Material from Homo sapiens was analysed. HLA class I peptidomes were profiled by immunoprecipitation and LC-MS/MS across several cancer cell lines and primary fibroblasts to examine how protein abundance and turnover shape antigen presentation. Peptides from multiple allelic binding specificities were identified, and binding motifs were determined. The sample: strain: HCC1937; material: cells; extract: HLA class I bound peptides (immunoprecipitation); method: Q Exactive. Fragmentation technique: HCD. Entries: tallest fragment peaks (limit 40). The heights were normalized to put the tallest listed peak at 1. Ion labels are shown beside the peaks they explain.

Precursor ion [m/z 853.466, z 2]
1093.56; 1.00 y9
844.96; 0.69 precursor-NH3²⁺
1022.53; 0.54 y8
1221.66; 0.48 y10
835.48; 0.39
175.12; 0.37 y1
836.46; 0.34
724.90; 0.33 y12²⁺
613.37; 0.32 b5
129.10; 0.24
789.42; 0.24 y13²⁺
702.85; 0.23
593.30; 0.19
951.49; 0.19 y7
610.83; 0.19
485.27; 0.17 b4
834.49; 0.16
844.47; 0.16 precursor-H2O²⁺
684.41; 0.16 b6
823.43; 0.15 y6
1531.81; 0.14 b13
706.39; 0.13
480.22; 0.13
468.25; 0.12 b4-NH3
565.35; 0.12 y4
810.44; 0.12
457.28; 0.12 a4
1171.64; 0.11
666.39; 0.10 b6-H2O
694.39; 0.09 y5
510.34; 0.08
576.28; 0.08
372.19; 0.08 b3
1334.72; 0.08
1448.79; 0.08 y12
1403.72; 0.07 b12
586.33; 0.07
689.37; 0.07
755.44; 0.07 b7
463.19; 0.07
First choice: KENLKAAQEEYVKR, 99%
Molecular formula: C74H124N22O24 | Theoretical neutral mass: 1704.9159 Da | Source protein: Fructose-bisphosphate aldolase A (ALDOA, P04075) | Position in protein: 318-331 | Residues the ladder does not order: Y11-V12